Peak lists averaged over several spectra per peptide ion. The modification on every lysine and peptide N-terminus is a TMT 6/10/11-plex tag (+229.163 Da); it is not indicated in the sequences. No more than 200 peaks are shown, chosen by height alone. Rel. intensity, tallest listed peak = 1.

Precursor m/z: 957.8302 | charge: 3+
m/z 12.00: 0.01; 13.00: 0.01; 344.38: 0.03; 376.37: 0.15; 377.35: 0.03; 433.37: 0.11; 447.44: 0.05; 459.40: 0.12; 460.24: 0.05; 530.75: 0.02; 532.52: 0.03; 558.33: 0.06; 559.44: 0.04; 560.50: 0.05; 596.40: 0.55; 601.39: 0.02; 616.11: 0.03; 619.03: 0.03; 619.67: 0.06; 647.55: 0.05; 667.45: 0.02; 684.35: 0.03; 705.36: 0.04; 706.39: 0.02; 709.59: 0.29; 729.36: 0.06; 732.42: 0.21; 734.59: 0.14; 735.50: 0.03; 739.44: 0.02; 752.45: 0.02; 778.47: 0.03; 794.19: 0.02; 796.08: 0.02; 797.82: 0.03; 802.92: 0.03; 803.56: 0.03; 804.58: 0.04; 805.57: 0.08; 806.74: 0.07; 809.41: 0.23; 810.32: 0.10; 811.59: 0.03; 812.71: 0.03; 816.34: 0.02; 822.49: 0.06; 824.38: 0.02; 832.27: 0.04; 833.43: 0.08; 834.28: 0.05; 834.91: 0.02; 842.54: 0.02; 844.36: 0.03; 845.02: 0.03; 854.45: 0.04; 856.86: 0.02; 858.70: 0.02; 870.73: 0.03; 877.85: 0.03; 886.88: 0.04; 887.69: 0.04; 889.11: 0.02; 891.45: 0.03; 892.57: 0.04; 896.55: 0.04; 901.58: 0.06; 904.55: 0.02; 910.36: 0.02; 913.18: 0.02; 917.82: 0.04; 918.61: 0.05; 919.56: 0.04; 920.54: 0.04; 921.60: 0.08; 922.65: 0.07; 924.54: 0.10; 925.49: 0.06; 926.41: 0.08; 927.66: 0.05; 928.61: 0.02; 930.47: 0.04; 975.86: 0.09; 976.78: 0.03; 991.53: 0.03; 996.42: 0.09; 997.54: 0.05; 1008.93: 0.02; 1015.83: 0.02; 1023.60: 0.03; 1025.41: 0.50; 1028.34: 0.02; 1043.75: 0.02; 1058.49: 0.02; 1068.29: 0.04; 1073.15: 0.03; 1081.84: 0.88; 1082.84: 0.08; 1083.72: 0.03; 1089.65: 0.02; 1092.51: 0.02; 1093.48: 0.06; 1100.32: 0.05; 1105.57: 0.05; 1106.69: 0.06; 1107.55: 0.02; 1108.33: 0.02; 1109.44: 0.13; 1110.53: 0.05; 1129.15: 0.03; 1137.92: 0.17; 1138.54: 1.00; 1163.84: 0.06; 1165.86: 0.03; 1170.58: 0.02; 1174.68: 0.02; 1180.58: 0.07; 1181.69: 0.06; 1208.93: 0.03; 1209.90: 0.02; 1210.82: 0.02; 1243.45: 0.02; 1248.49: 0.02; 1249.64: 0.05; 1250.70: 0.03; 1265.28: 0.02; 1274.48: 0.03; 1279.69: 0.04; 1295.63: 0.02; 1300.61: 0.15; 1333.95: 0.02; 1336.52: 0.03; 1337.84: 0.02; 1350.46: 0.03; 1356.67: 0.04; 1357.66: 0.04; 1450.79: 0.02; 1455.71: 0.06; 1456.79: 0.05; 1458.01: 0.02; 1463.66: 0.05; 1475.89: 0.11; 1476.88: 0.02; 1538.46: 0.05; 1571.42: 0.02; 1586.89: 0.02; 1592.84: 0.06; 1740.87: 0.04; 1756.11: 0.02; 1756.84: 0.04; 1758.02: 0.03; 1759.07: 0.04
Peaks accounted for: y6 596.40; y7 709.59; y8 822.49; y9 921.60; y21 2+ 1068.29; b8 1093.48; b12 1463.66; b12 2+ 732.42; b16 2+ 926.41; b17 2+ 975.86; b18 2+ 1025.41; b19 2+ 1081.84; b20 2+ 1138.54; b24 2+ 1300.61
Top candidate: GFMGDDQLGEALEGSDVVIIPAGVPR - 90%
Theoretical neutral mass: 2870.4687 Da; Order not fixed by the main ion series: G1-D5, D6-L8, G9-L12, E13-D16, P21-V24, P25-R26

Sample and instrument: The sample was prepared from Zea mays. For these spectra the fragmentation method was CID. Expect fragment mass errors of up to 0.5 m/z.